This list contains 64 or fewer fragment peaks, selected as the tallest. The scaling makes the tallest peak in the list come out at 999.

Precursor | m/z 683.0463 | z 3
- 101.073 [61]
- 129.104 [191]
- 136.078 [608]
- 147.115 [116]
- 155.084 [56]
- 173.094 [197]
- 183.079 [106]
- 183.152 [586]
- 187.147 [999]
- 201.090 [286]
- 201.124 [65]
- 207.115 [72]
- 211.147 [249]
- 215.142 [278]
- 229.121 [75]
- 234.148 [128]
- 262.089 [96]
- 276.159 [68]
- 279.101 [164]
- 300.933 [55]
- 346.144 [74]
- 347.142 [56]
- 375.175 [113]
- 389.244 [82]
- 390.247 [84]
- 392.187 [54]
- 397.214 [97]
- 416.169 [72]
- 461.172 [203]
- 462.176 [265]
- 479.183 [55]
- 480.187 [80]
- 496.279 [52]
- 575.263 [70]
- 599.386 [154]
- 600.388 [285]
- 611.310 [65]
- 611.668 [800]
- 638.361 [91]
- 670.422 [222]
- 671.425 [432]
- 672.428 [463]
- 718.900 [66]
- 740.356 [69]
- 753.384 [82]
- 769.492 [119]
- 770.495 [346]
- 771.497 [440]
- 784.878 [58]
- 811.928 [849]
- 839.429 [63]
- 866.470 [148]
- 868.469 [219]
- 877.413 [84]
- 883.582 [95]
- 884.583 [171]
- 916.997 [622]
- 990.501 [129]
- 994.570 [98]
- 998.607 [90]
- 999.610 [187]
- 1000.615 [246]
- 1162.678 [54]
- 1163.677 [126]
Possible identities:
- TLPIGEVDEVKLDSFGLSK 0.99
Modified residues: none
Elemental formula: C92H151N21O31
Monoisotopic mass: 2046.0885 Da
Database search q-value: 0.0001
Protein: Cell shape-determining protein MreC (mreC, A0AAW9K013)
Location: 238-256
Peak assignments: 187.147 [a2], 811.928 [y15(2+)], 611.668 [y17(3+)], 916.997 [y17(2+)], 215.142 [b2], 868.469 [y16(2+)], 129.104 [y1-H2O], 866.470 [y8], 234.148 [y2], 147.115 [y1], 994.570 [y9], 397.214 [internal-PIGE], 638.361 [y6], 753.384 [y7], 718.900 [y13(2+)], 611.310 [internal-PIGEVD]

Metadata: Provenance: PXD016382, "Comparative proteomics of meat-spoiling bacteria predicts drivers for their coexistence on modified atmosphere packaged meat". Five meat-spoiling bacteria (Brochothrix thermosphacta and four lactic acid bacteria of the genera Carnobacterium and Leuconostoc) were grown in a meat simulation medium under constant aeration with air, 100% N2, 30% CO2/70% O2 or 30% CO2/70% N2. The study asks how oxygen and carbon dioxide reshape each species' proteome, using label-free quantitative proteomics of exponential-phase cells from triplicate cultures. The sample: material: bacterial cells; medium: meat simulation medium; time: exponential growth phase. Protease for the digest: trypsin. MS/MS on Q Exactive HF-X, fragmentation by HCD.